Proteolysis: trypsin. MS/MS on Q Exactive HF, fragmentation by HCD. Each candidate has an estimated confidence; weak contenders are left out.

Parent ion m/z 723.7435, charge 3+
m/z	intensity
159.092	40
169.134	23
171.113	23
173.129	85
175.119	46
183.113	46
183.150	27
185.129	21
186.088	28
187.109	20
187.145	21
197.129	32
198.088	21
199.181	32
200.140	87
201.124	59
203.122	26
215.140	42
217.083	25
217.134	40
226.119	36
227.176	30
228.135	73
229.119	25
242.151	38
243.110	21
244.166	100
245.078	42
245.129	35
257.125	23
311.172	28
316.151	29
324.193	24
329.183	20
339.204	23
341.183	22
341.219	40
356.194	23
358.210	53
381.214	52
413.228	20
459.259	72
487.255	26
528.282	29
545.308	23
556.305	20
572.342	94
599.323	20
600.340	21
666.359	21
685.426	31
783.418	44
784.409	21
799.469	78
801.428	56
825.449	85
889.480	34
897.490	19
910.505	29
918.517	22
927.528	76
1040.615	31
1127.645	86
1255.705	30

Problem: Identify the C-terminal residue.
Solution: It is lysine (K).

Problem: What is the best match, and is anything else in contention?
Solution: QVIGFAGQLQSLQNILTNPK - high

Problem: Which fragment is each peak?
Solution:
244.166: y2
358.210: y3
459.259: y4
572.342: y5
685.426: y6
799.469: y7
927.528: y8
1040.615: y9
1127.645: y10
1255.705: y11
228.135: b2
341.219: b3
545.308: b5
801.428: b8
341.183: y3-NH3
910.505: y8-NH3
324.193: b3-NH3
381.214: b4-NH3
528.282: b5-NH3
599.323: b6-NH3
783.418: b8-H2O
897.490: b9-NH3
200.140: a2
171.113: int. IG
173.129: int. SL-CO
183.113: int. SL-H2O
186.088: int. GQ
187.145: int. LT-CO
197.129: int. LT-H2O
199.181: int. IL-CO
201.124: int. SL
215.140: int. LT
227.176: int. IL
242.151: int. QL
243.110: int. QN
257.125: int. AGQ
311.172: int. LQS-H2O
329.183: int. LQS
356.194: int. LQN

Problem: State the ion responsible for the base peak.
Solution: Assignment for m/z 244.166: y2, i.e. the last 2 residues (PK), charge 1+.

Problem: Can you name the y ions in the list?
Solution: y2, y3, y4, y5, y6, y7, y8, y9, y10 and y11.

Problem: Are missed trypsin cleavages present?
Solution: No site was missed.